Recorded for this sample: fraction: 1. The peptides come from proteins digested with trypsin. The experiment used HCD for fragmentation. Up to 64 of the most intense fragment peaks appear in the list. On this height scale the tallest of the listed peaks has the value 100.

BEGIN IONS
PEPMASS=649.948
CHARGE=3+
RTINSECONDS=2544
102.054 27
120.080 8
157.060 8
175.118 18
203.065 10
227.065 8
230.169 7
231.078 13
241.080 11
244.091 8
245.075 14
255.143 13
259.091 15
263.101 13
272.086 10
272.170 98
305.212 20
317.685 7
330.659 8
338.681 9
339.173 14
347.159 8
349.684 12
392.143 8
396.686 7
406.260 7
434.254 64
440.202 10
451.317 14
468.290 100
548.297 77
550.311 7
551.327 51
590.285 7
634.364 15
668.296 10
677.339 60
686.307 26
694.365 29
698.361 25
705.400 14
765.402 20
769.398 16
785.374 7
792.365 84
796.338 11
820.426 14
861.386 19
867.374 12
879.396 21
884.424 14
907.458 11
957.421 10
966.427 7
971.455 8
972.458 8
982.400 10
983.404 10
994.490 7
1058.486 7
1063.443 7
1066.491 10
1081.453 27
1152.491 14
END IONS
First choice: (+304.21)-ENEDSSDAM(+15.99)T(+79.97)PVPR
Est. probability: 99%
Other contenders: none close
Modifications: a TMTpro tag on the N-terminus, oxidation on M9 and phosphorylation on T10
Elemental formula: C69[13C]7H124N19[15N]2O34PS
Calculated monoisotopic mass: 1946.8253 Da
Share of listed intensity explained: 71%
Order taken from the database: M9-T10, P11-V12
Matched peaks: 102.054 = E immonium, 175.118 = y(1), 203.065 = int. DS, 227.065 = int. ED-H2O, 244.091 = int. NE, 245.075 = int. ED, 255.143 = y(2)-NH3, 272.170 = y(2), 305.212 = intact tag, 349.684 = y(6)-H3PO4(2+), 406.260 = a(1), 434.254 = b(1), 468.290 = y(4), 548.297 = b(2), 551.327 = y(5)-H3PO4, 677.339 = b(3), 698.361 = y(6)-H3PO4, 769.398 = y(7)-H3PO4, 792.365 = b(4), 796.338 = y(6), 861.386 = b(5)-H2O, 867.374 = y(7), 879.396 = b(5), 884.424 = y(8)-H3PO4, 966.427 = b(6), 971.455 = y(9)-H3PO4, 972.458 = y(9)-H3PO4 13C, 982.400 = y(8), 983.404 = y(8) 13C, 1058.486 = y(10)-H3PO4, 1063.443 = b(7)-H2O, 1081.453 = b(7), 1152.491 = b(8)